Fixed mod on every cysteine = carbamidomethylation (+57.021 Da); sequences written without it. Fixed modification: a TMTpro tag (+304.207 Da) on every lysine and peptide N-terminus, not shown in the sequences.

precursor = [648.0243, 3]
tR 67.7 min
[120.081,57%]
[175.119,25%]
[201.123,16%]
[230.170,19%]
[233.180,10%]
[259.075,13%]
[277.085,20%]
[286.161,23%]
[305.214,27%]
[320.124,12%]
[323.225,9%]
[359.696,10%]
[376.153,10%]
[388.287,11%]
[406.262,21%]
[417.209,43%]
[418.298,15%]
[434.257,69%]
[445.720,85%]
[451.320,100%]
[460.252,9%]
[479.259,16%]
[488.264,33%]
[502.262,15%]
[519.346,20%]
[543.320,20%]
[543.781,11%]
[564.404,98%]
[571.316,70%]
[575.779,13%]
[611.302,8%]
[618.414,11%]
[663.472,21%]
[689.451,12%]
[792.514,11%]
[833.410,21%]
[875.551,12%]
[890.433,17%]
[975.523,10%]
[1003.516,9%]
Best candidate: EHFDGIM[+15.9949]EVLK
How sure: 99%
Mods: oxidation on M7; Molecular formula: C75[13C]14H142N16[15N]4O25S; Mass error: -0.8 ppm; Bonds covered: 10 of 10; Protein match: AarF domain containing kinase 5 (Adck5, G3V9I7); Species: Rattus norvegicus; Observed mass: 1941.051 Da; Residues the ladder does not order: none
Labelled peaks:
451.320 → y1
564.404 → y2
663.472 → y3
792.514 → y4
434.257 → b1
571.316 → b2
286.161 → b2^2
359.696 → b3^2
833.410 → b4
417.209 → b4^2
890.433 → b5
445.720 → b5^2
1003.516 → b6
502.262 → b6^2
575.779 → b7^2
875.551 → y5-CH4SO
406.262 → a1
543.320 → a2
975.523 → a6
259.075 → internal-M[+15.9949]E-H2O
277.085 → internal-M[+15.9949]E
320.124 → internal-FDG
376.153 → internal-M[+15.9949]EV
120.081 → imm(F)
305.214 → whole tag

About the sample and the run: The analysed material came from Rattus norvegicus. Sample details: material: whole brain. The protease here was trypsin. How were the spectra acquired? On Orbitrap Fusion, using HCD.